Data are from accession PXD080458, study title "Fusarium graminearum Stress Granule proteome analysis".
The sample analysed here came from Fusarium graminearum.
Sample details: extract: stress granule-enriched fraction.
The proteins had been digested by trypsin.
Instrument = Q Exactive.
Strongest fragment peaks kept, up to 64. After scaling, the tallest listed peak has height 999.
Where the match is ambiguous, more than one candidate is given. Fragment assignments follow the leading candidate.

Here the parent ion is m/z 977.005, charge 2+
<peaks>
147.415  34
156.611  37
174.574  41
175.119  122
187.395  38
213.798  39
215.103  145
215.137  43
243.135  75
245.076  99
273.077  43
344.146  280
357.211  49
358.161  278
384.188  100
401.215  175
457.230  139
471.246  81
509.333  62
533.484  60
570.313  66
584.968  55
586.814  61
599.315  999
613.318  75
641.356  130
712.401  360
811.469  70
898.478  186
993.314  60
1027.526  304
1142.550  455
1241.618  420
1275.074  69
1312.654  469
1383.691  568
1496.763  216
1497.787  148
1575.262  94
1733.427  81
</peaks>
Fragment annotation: 175.119: y1 +R | 401.215: y3 +PE | 599.315: y5 +PT | 898.478: y7 +WI | 1027.526: y8 +E | 1142.550: y9 +D | 1312.654: y11 +AV | 1383.691: y12 +A | 1496.763: y13 +L | 215.103: b2 +VD | 344.146: b3 +E | 457.230: b4 +L | 570.313: b5 +L | 641.356: b6 +A | 1241.618: b11 | 384.188: y3-17 | 243.135: internal-EL | 245.076: internal-DE | 358.161: internal-DEL | 471.246: internal-DELL
Possible identities:
  VDELLAAVDEWIPTPER [secure, 99%]
Molecular formula: C88H137N21O29
Calculated monoisotopic mass: 1951.9891 Da
Explained intensity: 78%
Bonds covered: 12 of 16
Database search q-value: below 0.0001
Species: Gibberella zeae
Neutral mass: 1951.995 Da
Order not shown by the fragments: V1-D2, A7-V8, P13-T14, P15-E16